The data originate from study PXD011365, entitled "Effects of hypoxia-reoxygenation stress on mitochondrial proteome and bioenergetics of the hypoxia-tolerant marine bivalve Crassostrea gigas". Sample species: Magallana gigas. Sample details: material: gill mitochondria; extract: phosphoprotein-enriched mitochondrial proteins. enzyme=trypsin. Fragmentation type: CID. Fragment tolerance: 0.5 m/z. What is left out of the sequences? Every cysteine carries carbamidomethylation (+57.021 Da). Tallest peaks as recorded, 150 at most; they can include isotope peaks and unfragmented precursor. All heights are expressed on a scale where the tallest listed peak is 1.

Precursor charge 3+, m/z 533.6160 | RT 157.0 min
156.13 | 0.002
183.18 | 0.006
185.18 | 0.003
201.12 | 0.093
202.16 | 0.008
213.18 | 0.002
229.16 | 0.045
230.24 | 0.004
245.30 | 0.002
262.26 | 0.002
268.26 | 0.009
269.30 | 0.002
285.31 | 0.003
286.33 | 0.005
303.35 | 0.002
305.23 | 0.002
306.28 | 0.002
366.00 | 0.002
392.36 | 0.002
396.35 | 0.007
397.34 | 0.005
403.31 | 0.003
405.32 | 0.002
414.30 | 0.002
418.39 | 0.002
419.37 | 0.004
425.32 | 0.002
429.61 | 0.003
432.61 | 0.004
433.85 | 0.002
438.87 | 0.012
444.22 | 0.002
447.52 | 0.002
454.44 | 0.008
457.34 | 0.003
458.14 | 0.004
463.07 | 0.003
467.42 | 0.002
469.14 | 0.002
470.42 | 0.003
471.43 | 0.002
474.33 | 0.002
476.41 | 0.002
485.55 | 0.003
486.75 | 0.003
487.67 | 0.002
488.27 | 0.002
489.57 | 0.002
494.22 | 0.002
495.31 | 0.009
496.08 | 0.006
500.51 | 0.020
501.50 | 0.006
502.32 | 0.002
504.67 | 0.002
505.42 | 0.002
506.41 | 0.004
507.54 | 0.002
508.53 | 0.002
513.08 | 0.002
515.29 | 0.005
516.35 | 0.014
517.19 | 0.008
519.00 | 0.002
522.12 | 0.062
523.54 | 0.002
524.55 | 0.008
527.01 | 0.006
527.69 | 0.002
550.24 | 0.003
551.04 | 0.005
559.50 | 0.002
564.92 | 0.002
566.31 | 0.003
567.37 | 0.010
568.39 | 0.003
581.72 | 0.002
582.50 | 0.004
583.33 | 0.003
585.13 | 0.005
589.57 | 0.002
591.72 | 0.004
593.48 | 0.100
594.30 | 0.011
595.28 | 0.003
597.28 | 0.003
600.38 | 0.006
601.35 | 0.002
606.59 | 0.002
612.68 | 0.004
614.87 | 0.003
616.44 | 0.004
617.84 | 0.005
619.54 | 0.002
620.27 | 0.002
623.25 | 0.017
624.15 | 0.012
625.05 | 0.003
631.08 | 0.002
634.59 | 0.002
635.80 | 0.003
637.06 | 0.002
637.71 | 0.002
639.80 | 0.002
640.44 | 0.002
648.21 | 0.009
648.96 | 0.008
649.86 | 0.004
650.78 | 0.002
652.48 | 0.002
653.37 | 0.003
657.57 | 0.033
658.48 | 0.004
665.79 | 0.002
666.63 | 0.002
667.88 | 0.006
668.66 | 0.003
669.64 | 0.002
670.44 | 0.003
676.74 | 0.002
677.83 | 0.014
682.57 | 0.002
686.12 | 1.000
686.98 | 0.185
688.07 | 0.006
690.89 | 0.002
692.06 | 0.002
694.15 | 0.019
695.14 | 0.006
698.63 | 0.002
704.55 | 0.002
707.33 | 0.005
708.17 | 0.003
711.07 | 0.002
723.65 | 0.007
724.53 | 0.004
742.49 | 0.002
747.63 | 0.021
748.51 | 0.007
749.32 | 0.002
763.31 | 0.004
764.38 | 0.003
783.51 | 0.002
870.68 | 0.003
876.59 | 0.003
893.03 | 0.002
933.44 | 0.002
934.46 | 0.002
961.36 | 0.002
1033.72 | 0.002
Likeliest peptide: DLGQWFEGVLGHLK (prob. 0.90)
Matched intensity: 62%
Measured neutral mass: 1597.826 Da
Stretches of unproven order: D1-L2, W5-F6, E7-K14
Fragment annotation: 201.12 a2 | 229.16 b2 | 593.48 y10++ | 657.57 y11++ | 686.12 y12++ | 747.63 b6 | 748.51 b6 isotope